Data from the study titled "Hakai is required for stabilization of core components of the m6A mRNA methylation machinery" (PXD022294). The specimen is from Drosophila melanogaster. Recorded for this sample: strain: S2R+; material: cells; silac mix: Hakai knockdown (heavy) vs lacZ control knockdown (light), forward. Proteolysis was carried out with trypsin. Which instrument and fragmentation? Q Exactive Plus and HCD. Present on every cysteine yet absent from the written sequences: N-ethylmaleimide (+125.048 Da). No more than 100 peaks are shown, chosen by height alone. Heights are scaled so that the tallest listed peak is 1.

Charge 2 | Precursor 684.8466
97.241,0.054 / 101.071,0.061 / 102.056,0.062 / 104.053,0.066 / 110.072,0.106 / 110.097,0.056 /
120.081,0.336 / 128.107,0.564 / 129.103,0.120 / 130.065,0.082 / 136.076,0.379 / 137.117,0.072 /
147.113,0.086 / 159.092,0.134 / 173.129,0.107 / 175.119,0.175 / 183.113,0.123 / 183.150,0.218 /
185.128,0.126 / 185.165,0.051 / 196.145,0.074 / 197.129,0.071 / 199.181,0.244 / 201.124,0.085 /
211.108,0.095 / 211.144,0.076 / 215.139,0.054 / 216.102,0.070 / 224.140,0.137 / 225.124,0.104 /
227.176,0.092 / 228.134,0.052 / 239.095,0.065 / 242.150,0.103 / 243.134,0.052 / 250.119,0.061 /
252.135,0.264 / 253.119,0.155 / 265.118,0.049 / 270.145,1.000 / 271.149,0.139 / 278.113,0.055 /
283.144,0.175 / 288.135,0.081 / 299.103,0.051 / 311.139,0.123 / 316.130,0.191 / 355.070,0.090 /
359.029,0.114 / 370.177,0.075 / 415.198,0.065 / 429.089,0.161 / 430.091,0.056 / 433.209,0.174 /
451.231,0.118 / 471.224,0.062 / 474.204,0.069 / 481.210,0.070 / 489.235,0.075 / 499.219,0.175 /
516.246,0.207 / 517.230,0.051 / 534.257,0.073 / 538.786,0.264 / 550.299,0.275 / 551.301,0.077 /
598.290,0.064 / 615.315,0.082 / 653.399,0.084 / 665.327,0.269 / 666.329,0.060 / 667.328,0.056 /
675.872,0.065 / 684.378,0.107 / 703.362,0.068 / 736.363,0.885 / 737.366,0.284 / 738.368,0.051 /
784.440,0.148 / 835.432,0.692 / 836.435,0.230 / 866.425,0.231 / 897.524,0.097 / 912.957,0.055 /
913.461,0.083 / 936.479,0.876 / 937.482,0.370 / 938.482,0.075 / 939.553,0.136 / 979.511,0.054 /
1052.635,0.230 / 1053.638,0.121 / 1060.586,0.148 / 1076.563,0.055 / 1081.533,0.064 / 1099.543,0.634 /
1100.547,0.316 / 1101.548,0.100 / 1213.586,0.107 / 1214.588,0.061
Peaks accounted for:
- y1, 175.119
- y3, 451.231
- y4, 550.299
- y5, 665.327
- y6, 736.363
- y7, 835.432
- y8, 936.479
- y9, 1099.543
- y10, 1213.586
- b2, 270.145
- b3, 433.209
- b4, 534.257
- y9-H2O, 1081.533
- y10-H2O++, 598.290
- b2-H2O, 252.135
- b2-NH3, 253.119
- b3-H2O, 415.198
- b4-H2O, 516.246
- b4-NH3, 517.230
- b5-H2O, 615.315
- a1, 128.107
- a2, 242.150
- int. TV-CO, 173.129
- int. TV-H2O, 183.113
- int. TV, 201.124
- int. NY-CO, 250.119
- int. YT, 265.118
- int. NY, 278.113
- immonium E, 102.056
- immonium F, 120.081
- immonium Y, 136.076
- b2 isotope, 271.149
- y4 isotope, 551.301
- y5 isotope, 666.329
- y6 isotope, 737.366
- y6 2nd isotope, 738.368
- y7 isotope, 836.435
- y8 isotope, 937.482
- y8 2nd isotope, 938.482
- y9 isotope, 1100.547
- y9 2nd isotope, 1101.548
- y10 isotope, 1214.588
Putative peptide: [Acetyl]-LNYTVADVFER (likely, 65%)
Measured neutral mass: 1367.679 Da